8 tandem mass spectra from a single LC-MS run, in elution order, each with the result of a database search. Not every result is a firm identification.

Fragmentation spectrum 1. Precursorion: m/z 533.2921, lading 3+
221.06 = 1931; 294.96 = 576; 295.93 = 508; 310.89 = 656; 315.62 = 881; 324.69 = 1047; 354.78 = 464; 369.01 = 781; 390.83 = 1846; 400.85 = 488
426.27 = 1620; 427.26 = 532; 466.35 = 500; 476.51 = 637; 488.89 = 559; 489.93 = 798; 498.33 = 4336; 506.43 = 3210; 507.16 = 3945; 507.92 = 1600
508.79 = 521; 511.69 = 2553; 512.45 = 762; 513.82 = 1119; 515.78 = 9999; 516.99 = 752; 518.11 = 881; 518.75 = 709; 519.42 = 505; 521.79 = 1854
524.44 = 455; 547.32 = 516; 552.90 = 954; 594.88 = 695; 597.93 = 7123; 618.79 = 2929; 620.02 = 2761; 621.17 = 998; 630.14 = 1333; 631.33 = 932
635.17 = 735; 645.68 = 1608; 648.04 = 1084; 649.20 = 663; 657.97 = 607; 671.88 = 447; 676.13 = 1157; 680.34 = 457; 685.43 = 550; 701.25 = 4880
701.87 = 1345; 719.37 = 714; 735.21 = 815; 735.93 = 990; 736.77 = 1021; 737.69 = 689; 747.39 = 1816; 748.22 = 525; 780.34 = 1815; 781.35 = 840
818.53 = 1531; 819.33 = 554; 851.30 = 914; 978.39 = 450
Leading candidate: (cam)-GRYLTVAC(cam)IFRGK
Estimated probability: 55%
Peak annotations:
324.69  b5^2+
390.83  y6^2+
426.27  y7^2+
507.16  y4
547.32  b4
747.39  b6
748.22  b6 isotope
780.34  y6
781.35  y6 isotope
818.53  b7
851.30  y7
978.39  b8

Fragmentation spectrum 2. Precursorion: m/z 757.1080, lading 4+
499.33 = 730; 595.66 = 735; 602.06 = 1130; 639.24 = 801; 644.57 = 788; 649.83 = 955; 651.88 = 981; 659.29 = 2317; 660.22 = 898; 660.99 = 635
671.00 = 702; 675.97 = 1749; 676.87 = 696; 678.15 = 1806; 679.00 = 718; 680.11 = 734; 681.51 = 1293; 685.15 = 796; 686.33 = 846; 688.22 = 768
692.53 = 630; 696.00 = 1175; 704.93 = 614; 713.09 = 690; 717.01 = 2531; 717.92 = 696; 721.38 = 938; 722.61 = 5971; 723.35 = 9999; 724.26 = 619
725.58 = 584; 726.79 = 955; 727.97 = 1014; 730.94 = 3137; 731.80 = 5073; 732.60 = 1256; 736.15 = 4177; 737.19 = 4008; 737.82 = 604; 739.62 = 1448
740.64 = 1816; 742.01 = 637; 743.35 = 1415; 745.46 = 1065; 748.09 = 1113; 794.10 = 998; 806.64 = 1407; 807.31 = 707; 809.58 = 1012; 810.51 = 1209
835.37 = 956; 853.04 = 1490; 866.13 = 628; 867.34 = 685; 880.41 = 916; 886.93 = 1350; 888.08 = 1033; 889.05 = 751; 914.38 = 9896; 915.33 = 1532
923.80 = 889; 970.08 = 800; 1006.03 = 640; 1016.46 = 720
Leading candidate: VWTSGQVEEYDLDADDINSR(cit)VEMKPK
Estimated probability: 20%
Alternatives: VWTSGQVEEYDLDADDIN(deam)SRVEMKPK (20%)
Peak annotations under the best match:
659.29  b6 or y11^2+
730.94  y6
809.58  y14^2+
880.41  y23^3+
914.38  y24^3+
923.80  y16^2+

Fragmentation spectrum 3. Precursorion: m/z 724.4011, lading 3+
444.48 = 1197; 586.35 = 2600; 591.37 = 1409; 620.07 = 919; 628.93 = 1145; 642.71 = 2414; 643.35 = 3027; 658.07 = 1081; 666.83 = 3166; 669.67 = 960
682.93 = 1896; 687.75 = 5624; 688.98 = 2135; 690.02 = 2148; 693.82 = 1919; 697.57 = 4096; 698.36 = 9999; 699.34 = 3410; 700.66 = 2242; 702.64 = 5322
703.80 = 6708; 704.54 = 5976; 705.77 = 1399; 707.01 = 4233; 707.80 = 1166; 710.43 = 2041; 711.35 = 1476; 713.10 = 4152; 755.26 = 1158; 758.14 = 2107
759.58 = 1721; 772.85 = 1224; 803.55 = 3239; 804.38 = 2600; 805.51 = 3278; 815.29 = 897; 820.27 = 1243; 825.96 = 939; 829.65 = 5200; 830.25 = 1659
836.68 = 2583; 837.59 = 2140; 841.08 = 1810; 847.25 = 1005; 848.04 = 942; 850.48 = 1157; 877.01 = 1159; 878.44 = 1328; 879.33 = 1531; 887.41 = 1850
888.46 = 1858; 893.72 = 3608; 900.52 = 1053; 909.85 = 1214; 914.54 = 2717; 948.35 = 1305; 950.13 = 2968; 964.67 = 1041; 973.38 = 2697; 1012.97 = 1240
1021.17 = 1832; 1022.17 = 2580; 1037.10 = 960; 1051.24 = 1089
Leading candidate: (cam)-TNLLQVC(cam)ERIPTISTQLK
Estimated probability: 35%
Peak annotations:
586.35  b9^2+
772.85  y13^2+
887.41  y8
893.72  y15^2+
950.13  y16^2+
1012.97  b17^2+

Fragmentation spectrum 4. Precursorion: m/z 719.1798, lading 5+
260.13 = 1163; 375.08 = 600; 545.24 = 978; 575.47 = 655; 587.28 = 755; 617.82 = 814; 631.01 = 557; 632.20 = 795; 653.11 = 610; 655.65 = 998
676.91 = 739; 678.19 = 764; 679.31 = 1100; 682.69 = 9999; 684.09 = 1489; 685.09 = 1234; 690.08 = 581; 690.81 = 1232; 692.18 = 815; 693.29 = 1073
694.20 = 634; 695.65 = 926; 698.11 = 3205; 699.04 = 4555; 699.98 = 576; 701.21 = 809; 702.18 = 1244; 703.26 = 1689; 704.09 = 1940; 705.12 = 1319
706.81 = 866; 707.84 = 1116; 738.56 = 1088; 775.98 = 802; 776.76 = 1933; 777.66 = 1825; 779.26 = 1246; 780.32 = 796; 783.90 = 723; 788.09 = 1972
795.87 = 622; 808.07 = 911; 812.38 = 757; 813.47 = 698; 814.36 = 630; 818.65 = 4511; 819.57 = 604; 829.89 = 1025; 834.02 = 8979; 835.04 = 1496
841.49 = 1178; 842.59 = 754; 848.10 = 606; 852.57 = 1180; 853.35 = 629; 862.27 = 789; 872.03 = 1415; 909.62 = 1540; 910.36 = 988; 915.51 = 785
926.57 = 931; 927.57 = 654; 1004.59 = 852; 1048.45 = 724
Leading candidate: no confident match

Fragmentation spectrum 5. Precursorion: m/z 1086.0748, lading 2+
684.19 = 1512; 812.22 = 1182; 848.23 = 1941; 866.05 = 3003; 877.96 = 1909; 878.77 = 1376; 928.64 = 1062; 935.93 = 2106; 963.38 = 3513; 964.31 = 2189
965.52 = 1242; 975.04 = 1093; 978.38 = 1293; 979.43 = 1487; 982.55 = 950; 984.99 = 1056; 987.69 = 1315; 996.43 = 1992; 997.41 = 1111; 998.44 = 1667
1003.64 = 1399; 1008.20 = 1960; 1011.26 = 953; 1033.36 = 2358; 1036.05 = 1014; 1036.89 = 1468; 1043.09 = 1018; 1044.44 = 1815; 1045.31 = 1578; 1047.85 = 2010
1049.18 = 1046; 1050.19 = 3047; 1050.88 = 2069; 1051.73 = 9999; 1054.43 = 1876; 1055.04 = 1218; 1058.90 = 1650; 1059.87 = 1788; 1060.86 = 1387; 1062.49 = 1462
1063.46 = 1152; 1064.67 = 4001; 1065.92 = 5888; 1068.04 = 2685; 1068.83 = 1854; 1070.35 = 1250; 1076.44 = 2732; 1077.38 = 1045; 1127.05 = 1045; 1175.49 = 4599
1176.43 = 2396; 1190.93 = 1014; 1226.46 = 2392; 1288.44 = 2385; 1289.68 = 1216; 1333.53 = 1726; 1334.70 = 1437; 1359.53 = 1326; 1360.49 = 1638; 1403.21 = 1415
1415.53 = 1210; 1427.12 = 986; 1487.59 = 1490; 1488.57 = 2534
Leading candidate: LTSDPAVQAIVLDTASDVLDK
Estimated probability: 99%
PTMs: none
Peptide ends: one end was not made by the enzyme
Peak annotations:
684.19  b7
812.22  b8
848.23  y8
877.96  y17^2+
963.38  y9
964.31  y9 isotope
978.38  b10-H2O
979.43  b10-NH3
996.43  b10
997.41  b10 isotope
1076.44  y10
1077.38  y10 isotope
1175.49  y11
1176.43  y11 isotope
1359.53  y13
1487.59  y14

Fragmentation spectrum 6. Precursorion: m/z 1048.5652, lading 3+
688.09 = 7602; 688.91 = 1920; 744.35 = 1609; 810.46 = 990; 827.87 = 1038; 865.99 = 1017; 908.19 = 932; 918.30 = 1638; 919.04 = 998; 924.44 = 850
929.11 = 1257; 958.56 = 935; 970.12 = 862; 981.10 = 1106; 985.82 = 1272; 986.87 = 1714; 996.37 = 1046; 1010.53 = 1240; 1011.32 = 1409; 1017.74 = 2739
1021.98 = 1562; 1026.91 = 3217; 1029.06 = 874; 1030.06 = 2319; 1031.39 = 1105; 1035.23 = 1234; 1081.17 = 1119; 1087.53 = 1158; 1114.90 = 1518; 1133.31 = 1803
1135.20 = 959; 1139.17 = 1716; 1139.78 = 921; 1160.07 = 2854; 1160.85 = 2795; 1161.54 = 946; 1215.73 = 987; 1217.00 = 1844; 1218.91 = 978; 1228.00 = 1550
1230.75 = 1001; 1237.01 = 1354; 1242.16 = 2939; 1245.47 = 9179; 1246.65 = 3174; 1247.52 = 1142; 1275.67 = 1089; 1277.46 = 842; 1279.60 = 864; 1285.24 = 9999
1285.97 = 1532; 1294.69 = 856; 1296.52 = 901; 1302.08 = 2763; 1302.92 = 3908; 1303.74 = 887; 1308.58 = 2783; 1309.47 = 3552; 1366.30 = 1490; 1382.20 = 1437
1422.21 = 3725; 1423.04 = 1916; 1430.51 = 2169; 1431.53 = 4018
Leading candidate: no peptide assigned

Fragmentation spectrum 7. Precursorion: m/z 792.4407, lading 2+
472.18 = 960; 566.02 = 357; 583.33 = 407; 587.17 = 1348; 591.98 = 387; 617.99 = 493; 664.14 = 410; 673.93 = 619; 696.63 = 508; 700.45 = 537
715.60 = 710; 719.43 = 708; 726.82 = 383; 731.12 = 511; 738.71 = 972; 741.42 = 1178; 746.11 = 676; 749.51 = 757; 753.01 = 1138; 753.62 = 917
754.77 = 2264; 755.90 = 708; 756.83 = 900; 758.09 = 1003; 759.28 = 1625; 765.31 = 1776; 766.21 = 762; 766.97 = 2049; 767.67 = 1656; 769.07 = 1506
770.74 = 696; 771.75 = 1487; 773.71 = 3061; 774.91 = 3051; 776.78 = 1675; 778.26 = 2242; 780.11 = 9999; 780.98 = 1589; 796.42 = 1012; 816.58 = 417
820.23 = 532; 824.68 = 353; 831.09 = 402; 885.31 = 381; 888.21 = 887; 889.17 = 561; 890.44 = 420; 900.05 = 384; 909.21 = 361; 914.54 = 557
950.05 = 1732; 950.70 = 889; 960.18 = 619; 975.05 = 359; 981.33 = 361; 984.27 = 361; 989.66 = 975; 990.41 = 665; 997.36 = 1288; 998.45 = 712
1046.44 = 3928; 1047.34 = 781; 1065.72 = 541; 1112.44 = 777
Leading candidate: (cam)-DLAILLGMLDPVEK
Estimated probability: 40%
Peak annotations:
472.18  y4
583.33  b5
587.17  y5
700.45  y6
888.21  y8
889.17  y8 isotope
997.36  b9
998.45  b9 isotope
1112.44  b10

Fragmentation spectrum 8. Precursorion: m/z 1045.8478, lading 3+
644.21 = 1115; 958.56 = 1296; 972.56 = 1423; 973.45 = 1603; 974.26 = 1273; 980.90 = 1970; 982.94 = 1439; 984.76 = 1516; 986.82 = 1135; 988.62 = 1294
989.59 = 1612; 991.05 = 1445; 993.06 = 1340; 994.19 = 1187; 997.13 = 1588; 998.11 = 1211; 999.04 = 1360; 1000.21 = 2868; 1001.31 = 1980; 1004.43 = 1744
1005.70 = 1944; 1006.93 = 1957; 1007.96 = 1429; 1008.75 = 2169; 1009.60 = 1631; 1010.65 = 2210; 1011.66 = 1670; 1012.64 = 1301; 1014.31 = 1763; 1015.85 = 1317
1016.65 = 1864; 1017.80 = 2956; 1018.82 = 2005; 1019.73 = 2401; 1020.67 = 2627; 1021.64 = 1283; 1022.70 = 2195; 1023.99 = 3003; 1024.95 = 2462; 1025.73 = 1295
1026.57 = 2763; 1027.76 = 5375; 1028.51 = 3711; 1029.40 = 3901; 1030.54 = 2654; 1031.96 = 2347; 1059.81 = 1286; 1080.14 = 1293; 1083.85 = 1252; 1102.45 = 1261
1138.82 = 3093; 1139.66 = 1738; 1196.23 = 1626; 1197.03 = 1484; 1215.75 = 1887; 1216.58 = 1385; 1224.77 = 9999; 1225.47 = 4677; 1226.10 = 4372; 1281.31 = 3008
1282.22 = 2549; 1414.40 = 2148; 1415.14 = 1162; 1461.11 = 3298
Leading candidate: no peptide assigned

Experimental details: The sample was digested using trypsin. Fragmented using CID. Fragment m/z values are accurate only to about 0.5.